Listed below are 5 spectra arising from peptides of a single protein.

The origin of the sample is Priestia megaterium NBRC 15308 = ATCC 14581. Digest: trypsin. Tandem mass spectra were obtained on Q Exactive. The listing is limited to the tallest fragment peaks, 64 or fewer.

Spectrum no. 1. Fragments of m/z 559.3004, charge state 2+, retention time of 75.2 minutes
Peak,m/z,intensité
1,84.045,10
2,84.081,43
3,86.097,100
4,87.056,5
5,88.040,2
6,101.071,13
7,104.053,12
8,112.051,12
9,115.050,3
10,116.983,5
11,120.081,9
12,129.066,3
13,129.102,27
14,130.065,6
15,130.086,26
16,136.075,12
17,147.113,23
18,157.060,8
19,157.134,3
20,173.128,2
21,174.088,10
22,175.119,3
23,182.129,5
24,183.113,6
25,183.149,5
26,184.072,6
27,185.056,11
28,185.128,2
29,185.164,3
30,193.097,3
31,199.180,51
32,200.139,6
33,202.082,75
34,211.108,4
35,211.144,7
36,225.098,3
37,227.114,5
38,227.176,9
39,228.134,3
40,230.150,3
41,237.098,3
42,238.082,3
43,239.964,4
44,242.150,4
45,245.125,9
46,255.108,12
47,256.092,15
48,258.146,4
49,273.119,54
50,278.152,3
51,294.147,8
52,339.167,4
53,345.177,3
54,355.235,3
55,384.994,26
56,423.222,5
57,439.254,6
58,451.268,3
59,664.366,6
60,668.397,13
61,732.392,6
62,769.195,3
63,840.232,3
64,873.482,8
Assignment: NSAIPLLDM(ox)K (prob. 0.99)
Matched peaks:
84.081  imm K-NH3
86.097  imm L/I
87.056  a1
88.040  imm D
104.053  imm M
129.102  y1-H2O
130.086  y1-NH3
147.113  y1
157.134  internal AI-CO
174.088  a2
183.149  internal IP-CO
184.072  b2-H2O
185.056  b2-NH3
185.128  internal AI
199.180  internal LL-CO
202.082  b2
211.144  internal IP
227.176  internal LL
230.150  y2-CH4SO
245.125  a3
255.108  b3-H2O
256.092  b3-NH3
273.119  b3
294.147  y2
345.177  y3-CH4SO
439.254  internal PLLD
668.397  y6-CH4SO
732.392  y6

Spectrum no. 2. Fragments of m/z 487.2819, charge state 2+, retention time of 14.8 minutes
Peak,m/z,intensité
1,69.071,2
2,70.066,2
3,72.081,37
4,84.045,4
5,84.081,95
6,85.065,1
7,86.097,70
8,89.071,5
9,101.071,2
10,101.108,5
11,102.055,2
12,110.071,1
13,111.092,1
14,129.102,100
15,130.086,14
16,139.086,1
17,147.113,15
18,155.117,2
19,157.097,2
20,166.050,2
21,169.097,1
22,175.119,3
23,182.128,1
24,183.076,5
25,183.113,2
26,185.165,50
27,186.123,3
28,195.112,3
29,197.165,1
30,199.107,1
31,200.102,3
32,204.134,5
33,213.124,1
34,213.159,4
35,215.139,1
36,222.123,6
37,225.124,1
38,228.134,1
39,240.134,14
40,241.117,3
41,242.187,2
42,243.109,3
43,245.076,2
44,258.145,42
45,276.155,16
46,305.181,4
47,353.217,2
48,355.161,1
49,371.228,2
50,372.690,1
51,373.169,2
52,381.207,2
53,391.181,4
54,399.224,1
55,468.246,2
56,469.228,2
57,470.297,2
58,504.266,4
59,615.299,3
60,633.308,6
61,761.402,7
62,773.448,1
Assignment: VIKEIDEK (prob. 0.99)
Matched peaks:
72.081  imm V
84.045  imm E-H2O
84.081  imm K-NH3
86.097  imm L/I
101.108  imm K
102.055  imm E
129.102  y1-H2O
130.086  y1-NH3
147.113  y1
185.165  a2
213.159  b2
242.187  internal IK
245.076  internal DE
258.145  y2-H2O
276.155  y2
353.217  internal IKE-H2O
371.228  internal IKE
372.690  y6-NH3^2
373.169  y3-H2O
381.207  y6^2
391.181  y3
470.297  b4
504.266  y4
615.299  y5-H2O
633.308  y5
761.402  y6

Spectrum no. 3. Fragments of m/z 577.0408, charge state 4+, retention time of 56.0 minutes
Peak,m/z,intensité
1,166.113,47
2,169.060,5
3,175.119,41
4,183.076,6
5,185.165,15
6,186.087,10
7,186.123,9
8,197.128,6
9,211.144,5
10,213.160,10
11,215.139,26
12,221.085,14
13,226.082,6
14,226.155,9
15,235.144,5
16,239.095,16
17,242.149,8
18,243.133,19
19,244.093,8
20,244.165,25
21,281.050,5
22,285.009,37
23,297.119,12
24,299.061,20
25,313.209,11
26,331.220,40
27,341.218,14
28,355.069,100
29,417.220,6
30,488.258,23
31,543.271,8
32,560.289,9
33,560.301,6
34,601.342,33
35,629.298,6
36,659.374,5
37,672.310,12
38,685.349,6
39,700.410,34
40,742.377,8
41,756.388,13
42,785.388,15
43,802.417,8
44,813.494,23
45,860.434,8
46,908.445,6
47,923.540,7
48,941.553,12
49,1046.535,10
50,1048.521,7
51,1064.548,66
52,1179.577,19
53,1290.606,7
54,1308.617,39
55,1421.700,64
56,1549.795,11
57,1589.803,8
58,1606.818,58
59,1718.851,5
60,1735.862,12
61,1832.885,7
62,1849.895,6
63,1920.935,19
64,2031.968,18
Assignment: AAIEANEGKIEDYVIENDRR (prob. 0.99)
Matched peaks:
166.113  y2^2
175.119  y1
186.087  internal AN
186.123  internal GK
215.139  internal IE-CO
226.082  internal NE-H2O
243.133  internal IE
244.093  internal NE
313.209  y2-H2O
331.220  y2
560.289  y4
672.310  y5-NH3
785.388  y6-NH3
802.417  y6
1046.535  y8-H2O
1064.548  y8
1179.577  y9
1290.606  y10-H2O
1308.617  y10
1421.700  y11
1549.795  y12
1589.803  y13-NH3
1606.818  y13
1735.862  y14
1832.885  y15-NH3
1849.895  y15
1920.935  y16
2031.968  y17-H2O
Another precursor seems to contribute: VLQLVIANGAR (2+, m/z 577.36): b2 213.160, b3 341.218, y4 417.220, y5 488.258, y6 601.342, y7 700.410, y8 813.494, y9 941.553

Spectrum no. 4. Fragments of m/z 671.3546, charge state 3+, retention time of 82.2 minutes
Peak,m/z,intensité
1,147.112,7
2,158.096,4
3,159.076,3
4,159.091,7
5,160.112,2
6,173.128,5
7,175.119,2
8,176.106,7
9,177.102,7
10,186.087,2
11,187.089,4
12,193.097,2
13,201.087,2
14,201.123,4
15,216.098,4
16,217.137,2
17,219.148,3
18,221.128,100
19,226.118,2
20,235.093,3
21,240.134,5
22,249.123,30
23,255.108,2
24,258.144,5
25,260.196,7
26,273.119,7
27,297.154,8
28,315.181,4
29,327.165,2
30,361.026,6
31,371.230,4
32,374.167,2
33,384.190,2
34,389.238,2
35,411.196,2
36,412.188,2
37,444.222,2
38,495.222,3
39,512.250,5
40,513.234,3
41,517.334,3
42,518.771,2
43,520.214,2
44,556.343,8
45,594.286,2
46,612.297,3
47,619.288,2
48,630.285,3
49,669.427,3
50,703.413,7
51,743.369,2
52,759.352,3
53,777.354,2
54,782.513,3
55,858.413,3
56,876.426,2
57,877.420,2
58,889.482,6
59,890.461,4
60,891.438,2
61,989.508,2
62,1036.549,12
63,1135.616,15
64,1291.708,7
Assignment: TFVTGNTGVVFGEWKEIK (prob. 0.99)
Matched peaks:
147.112  y1
159.076  internal TG
159.091  imm W
173.128  internal VT-CO
201.123  internal VT
216.098  internal NT
221.128  a2
240.134  internal KE-H2O
249.123  b2
255.108  internal TGN-H2O
258.144  internal KE
260.196  y2
273.119  internal TGN
315.181  internal WK
371.230  y3-H2O
374.167  internal TGNT
389.238  y3
444.222  internal EWK
517.334  y4
518.771  y8^2
703.413  y5
889.482  y7
1036.549  y8
1135.616  y9
1291.708  y11

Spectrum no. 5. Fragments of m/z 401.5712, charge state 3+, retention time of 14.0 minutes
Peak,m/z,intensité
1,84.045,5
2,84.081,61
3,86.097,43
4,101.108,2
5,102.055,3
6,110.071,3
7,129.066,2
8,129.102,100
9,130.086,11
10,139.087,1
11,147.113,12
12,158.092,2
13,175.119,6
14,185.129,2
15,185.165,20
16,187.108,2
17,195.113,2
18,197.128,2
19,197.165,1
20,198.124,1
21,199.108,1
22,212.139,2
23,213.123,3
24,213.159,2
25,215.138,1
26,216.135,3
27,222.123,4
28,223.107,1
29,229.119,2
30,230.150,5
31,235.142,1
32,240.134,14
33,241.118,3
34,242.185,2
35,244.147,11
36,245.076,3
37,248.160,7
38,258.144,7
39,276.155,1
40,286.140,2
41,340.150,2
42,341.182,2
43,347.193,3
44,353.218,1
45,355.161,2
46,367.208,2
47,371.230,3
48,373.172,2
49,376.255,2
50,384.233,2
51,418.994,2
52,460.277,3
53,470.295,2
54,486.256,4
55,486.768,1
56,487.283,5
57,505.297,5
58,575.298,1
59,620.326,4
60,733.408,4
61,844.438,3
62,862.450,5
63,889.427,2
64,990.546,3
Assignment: VIKEIDEKTK (prob. 0.99)
Matched peaks:
84.045  imm E-H2O
84.081  imm K-NH3
86.097  imm L/I
101.108  imm K
102.055  imm E
129.102  y1-H2O
130.086  y1-NH3
147.113  y1
185.165  a2
213.159  b2
230.150  y2-H2O
244.147  y4-H2O^2
248.160  y2
353.218  internal IKE-H2O
355.161  internal DEK-H2O
367.208  y6^2
371.230  internal IKE
373.172  internal DEK
376.255  y3
470.295  b4
486.256  internal KEID
486.768  y8-H2O^2
487.283  y4-H2O
505.297  y4
620.326  y5
733.408  y6
844.438  y7-H2O
862.450  y7
990.546  y8

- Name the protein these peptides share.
  2,3,4,5-tetrahydropyridine-2,6-dicarboxylate N-acetyltransferase (dapD, A0A0B6AS09).

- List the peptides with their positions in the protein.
  TFVTGNTGVVFGEWKEIK (41-58), AAIEANEGKIEDYVIENDRR (59-78), NSAIPLLDMK (79-88), VIKEIDEK (215-222), VIKEIDEKTK (215-224).

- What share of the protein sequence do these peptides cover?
  covered=58; length=239 residues; coverage=24%